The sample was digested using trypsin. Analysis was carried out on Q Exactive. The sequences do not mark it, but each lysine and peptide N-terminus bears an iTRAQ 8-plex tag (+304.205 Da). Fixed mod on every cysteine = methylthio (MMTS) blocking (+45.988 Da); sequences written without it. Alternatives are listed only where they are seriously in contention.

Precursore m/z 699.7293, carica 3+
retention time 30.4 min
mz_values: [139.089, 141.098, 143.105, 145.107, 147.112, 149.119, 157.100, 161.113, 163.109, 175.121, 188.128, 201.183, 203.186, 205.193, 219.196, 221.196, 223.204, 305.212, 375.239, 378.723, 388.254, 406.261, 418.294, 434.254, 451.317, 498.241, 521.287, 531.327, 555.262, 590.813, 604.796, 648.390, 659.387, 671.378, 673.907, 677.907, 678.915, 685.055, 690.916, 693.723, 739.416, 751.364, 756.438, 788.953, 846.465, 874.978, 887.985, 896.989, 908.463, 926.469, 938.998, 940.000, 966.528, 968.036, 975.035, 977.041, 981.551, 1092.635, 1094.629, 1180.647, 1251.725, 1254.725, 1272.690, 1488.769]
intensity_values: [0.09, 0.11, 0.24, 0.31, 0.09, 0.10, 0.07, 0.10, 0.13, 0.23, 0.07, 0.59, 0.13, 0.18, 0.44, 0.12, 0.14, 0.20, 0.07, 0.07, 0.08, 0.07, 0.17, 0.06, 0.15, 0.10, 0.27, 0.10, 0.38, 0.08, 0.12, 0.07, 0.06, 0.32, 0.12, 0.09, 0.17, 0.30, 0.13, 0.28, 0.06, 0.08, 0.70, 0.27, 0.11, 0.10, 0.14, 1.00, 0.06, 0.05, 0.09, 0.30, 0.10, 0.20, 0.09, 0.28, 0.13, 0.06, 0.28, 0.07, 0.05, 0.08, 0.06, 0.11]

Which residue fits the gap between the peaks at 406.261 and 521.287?
It works out to 115.026, which fits aspartate (D) (residue mass 115.027).

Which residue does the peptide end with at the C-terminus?
Arginine, R.

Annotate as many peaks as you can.
175.121 y1 +R | 375.239 y3 +TV | 531.327 y5 +GV | 659.387 y6 +Q | 756.438 y7 +P | 378.723 y7^2+ | 673.907 y10^2+ +TGK | 788.953 y12^2+ +TE | 846.465 y13^2+ +D | 406.261 b1 +T | 521.287 b2 +D | 671.378 b7^2+ | 739.416 y7-NH3 | 693.723 parent-H2O^3+ | 305.212 tag ion

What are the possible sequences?
* TDTETGKPQGVTVR (confidence 0.99)